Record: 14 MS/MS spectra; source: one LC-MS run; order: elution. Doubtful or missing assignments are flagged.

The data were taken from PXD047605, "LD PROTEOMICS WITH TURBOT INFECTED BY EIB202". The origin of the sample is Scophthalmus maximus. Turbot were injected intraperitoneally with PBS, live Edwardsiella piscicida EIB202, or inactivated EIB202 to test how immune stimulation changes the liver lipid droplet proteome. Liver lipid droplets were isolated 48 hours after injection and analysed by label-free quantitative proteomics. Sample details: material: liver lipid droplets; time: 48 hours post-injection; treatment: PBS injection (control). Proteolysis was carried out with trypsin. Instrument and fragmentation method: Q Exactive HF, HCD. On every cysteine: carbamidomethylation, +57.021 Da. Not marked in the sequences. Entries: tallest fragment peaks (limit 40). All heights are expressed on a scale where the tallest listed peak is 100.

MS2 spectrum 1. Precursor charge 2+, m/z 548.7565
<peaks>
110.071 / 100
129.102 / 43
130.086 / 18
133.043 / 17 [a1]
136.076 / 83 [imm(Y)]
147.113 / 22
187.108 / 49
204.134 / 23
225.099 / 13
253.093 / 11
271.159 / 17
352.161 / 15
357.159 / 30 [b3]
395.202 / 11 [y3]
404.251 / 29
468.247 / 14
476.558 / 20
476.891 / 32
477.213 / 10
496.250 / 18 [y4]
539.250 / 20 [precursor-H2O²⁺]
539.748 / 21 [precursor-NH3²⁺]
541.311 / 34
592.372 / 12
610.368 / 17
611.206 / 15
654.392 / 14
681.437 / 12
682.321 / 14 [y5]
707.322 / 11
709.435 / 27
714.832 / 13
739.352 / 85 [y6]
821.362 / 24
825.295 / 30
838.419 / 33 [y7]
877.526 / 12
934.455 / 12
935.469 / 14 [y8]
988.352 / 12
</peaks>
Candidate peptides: {"CPVGWTGYR as its M+1 isotope": "99%"}
Elemental formula: C49H70N14O13S
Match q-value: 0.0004
Observed mass: 1095.498 Da (M+1 peak)

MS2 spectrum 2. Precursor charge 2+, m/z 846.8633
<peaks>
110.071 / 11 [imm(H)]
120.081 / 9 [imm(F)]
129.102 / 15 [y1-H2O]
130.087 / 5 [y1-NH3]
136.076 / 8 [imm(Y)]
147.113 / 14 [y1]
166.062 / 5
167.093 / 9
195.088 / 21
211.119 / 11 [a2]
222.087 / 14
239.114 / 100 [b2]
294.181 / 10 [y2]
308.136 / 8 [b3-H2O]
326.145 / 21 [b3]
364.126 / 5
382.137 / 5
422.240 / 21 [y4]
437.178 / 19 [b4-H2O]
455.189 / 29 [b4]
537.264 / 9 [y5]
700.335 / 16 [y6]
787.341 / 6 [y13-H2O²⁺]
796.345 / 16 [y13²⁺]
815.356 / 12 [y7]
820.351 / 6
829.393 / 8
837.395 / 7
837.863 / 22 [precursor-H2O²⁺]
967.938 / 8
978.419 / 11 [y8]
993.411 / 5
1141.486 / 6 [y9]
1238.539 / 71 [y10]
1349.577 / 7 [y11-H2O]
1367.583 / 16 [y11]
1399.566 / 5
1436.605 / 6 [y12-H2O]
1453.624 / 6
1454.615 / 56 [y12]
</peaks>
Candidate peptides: {"THSEPYYN[+0.9840]YDGAFK": "99%"}
Elemental formula: C78H101N17O26
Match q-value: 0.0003
Observed mass: 1691.712 Da

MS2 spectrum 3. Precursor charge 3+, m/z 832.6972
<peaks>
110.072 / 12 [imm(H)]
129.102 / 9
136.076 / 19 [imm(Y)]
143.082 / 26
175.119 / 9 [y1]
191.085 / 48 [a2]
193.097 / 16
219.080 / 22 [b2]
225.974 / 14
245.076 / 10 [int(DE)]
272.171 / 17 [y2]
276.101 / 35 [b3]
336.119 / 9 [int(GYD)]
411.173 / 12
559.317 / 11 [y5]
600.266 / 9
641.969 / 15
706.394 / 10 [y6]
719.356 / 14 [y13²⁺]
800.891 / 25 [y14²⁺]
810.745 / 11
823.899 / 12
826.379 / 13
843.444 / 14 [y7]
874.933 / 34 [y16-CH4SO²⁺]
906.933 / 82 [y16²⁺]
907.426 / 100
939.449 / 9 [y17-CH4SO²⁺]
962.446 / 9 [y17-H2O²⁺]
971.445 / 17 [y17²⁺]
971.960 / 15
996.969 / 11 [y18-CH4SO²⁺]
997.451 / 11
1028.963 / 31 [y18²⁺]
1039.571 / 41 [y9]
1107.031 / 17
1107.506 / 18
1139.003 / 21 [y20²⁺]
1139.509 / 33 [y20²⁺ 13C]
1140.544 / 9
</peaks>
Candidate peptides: {"SMGYDEPDYGM[+15.9949]GHPVHFSTVPR as its M+1 isotope": "98%"}
Elemental formula: C109H155N29O35S2
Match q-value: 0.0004
Observed mass: 2495.070 Da (M+1 peak)

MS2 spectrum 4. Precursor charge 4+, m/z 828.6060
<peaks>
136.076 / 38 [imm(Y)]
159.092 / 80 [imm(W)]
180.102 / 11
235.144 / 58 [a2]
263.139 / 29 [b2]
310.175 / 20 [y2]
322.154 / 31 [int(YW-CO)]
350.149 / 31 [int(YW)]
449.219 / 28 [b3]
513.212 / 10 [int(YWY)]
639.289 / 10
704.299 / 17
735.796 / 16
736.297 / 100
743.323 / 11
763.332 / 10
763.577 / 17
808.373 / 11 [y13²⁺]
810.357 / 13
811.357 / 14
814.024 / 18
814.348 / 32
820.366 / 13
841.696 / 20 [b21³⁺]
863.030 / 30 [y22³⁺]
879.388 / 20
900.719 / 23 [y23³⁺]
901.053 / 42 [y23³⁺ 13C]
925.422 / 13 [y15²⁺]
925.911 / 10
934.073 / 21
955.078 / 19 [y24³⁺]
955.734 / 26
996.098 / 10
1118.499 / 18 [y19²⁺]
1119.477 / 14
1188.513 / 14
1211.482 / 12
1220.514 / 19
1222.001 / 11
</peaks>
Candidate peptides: {"VYWYLM[+31.9898]GMGDDVSM[+15.9949]HTAHWHGHNVEYK": "20%", "VYWYLMGM[+31.9898]GDDVSM[+15.9949]HTAHWHGHNVEYK": "15%"}
The peaks do not settle the modification site.
Observed mass: 3310.395 Da

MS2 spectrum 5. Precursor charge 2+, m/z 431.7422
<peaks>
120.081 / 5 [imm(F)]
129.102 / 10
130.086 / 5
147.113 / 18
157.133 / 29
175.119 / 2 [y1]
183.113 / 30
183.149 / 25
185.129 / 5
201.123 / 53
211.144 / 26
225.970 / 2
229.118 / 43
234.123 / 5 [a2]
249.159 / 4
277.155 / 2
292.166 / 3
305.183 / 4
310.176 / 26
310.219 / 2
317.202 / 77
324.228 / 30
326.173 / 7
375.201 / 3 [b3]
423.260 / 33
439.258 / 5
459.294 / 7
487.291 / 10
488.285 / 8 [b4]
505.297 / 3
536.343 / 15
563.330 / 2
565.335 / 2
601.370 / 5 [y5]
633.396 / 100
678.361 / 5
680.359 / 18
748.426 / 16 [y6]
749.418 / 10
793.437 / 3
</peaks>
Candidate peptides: {"NFLLAER": "75%", "AIDPRYK": "5%"}
The evidence is split between these peptides.
Observed mass: 861.470 Da

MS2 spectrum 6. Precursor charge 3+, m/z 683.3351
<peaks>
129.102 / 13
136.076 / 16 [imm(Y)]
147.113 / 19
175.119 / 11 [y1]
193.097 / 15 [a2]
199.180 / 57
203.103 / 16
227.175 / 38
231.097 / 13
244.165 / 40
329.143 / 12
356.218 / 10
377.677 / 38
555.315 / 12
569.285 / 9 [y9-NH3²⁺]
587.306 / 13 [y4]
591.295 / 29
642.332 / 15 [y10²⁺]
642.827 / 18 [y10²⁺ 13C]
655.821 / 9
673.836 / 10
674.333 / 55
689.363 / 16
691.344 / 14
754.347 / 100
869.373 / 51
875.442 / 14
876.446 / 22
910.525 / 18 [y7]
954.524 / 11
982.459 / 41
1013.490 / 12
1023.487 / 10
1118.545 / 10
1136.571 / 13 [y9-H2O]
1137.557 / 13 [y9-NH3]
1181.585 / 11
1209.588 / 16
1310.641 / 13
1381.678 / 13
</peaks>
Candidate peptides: {"GYTLAEEEEDPLIFQHR as its M+1 isotope": "55%"}
Observed mass: 2046.983 Da (M+1 peak)

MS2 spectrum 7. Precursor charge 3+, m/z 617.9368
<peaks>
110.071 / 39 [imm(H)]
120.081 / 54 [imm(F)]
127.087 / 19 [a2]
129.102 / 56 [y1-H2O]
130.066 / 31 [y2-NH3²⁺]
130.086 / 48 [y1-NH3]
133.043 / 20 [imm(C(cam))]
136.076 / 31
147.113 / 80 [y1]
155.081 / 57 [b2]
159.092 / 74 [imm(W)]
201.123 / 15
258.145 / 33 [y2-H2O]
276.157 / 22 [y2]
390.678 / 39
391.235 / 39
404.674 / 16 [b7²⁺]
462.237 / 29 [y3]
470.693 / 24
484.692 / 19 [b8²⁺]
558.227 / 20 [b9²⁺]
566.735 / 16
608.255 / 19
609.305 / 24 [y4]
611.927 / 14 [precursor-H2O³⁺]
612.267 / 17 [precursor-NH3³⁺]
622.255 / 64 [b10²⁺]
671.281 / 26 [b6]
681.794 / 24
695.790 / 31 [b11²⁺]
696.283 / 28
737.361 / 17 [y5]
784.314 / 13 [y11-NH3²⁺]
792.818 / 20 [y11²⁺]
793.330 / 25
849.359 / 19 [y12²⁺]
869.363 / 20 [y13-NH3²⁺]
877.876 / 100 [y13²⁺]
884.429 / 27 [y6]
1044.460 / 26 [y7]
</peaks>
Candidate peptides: {"PGLCQDHCFQFWEK": "99%"}
Elemental formula: C83H114N22O23S2
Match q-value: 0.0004
Observed mass: 1850.789 Da
Cleavage: one end was not made by the enzyme

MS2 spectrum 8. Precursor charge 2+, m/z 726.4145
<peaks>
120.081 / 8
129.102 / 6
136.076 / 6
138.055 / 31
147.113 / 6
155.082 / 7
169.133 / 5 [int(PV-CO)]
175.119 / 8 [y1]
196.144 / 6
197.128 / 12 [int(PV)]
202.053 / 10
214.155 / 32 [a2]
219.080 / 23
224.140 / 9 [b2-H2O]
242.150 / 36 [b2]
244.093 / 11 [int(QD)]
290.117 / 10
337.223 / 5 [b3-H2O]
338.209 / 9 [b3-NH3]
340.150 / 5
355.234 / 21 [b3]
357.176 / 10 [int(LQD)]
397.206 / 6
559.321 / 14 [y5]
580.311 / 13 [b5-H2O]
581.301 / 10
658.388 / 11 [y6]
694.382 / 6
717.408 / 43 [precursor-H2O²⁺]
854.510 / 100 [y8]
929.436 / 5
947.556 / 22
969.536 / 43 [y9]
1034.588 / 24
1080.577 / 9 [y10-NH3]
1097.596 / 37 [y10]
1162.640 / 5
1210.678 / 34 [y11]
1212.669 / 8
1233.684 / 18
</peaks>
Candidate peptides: {"QLLQDPVVAEIAR": "99%"}
Elemental formula: C64H110N18O20
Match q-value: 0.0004
Observed mass: 1450.814 Da
Cleavage: one end was not made by the enzyme

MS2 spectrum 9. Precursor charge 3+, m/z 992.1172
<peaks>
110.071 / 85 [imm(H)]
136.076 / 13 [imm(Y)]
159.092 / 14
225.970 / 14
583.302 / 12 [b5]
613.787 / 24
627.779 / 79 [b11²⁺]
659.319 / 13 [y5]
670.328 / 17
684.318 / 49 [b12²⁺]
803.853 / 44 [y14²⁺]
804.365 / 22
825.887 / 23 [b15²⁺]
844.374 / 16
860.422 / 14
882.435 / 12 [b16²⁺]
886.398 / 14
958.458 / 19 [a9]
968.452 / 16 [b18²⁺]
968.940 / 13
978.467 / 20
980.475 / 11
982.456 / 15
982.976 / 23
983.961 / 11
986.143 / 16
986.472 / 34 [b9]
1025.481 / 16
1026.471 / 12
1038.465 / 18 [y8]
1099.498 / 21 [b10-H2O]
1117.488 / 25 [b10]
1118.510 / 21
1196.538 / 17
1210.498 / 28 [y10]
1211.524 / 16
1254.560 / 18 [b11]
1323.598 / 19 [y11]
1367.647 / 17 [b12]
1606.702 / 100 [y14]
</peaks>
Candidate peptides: {"AFVHQCAATMHLPADIGDYTDFYSSR as its M+1 isotope": "90%"}
Elemental formula: C131H189N35O41S2
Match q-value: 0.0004
Observed mass: 2973.330 Da (M+1 peak)

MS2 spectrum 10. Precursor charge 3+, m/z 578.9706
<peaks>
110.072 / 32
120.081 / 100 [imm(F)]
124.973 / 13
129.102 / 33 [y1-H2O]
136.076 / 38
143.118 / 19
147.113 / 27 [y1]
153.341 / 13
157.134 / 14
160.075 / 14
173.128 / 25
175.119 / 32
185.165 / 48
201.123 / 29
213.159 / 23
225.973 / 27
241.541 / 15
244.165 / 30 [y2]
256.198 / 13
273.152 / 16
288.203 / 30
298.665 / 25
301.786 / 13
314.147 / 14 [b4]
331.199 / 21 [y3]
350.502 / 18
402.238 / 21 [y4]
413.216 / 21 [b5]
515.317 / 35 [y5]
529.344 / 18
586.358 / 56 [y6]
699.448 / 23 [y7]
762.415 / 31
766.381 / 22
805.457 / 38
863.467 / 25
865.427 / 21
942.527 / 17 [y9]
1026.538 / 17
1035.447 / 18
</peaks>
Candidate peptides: {"AGGQVMTFDQLALASPK as its M+1 isotope": "99%"}
Elemental formula: C76H124N20O24S
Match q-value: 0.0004
Observed mass: 1733.890 Da (M+1 peak)

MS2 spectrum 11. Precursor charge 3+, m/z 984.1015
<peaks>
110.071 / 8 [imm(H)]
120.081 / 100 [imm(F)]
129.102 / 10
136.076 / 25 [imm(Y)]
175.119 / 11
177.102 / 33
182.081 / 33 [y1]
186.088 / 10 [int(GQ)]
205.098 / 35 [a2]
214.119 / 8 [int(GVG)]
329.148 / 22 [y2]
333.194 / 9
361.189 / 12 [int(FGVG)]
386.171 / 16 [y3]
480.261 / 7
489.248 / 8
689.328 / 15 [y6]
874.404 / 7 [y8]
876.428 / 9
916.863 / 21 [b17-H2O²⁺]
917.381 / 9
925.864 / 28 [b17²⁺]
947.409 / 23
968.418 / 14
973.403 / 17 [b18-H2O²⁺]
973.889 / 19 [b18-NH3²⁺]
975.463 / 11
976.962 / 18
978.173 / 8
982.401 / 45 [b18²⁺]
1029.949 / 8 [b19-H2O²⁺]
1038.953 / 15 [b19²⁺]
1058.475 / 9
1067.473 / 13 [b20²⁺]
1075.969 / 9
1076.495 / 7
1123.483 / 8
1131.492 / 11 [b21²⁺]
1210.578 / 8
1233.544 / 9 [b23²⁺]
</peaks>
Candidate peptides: {"MTEM[+15.9949]QTEGQAEGHSTSELIGQFGVGFY": "45%", "M[+15.9949]TEMQTEGQAEGHSTSELIGQFGVGFY": "45%"}
The peaks do not settle the modification site.
Observed mass: 2949.283 Da

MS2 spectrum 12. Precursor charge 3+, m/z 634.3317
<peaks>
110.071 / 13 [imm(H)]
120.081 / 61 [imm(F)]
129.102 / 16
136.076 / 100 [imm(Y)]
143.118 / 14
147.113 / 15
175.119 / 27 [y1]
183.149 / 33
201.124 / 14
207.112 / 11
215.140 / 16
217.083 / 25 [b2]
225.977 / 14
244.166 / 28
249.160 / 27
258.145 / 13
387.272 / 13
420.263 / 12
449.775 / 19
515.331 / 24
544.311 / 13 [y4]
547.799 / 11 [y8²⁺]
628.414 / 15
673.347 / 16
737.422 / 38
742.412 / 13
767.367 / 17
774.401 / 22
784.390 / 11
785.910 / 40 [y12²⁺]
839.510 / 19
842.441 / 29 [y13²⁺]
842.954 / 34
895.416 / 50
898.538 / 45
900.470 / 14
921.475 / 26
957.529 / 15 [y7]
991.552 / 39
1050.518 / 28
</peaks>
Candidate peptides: {"TDLSEFLHHIYQQLR as its M+1 isotope": "80%"}
Observed mass: 1899.973 Da (M+1 peak)

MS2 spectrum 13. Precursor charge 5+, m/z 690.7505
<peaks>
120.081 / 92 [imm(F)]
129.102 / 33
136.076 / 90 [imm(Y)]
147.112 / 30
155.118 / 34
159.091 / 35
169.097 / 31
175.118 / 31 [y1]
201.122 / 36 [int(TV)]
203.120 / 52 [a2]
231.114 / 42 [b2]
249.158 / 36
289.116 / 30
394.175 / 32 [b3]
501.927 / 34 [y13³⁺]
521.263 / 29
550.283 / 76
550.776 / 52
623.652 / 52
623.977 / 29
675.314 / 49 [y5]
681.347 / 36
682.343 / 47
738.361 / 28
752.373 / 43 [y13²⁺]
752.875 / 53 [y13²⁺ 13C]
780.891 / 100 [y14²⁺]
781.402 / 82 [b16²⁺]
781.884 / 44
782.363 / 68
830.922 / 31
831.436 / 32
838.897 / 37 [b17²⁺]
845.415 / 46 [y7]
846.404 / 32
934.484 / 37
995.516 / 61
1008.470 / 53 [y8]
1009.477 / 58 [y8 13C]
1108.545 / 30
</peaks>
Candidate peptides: {"VMYLGAASGTTVSHVSDIVGPEGLVYAVEFSHR as its M+1 isotope": "90%"}
Elemental formula: C154H238N40O48S
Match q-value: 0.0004
Observed mass: 3448.716 Da (M+1 peak)

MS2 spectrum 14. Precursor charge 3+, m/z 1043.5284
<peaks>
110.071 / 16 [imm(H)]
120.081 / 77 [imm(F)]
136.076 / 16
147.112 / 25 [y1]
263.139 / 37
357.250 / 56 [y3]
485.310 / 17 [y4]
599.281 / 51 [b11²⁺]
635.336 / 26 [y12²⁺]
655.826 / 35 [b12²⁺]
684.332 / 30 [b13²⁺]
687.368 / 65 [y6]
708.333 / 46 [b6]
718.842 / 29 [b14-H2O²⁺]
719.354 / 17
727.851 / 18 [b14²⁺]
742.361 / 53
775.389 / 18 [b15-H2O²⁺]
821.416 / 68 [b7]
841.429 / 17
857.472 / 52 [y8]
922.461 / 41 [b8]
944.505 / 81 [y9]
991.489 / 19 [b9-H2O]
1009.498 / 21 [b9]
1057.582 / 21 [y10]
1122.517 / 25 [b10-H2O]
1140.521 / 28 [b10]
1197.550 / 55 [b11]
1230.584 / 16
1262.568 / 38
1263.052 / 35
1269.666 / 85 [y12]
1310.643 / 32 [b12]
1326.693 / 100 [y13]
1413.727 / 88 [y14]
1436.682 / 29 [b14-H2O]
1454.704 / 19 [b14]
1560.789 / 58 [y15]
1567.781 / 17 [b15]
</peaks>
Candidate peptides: {"HELQEALTSMGLGSLFSGPDLSGISDQPLK as its M+1 isotope": "99%"}
Elemental formula: C136H219N35O47S
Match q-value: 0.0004
Observed mass: 3127.563 Da (M+1 peak)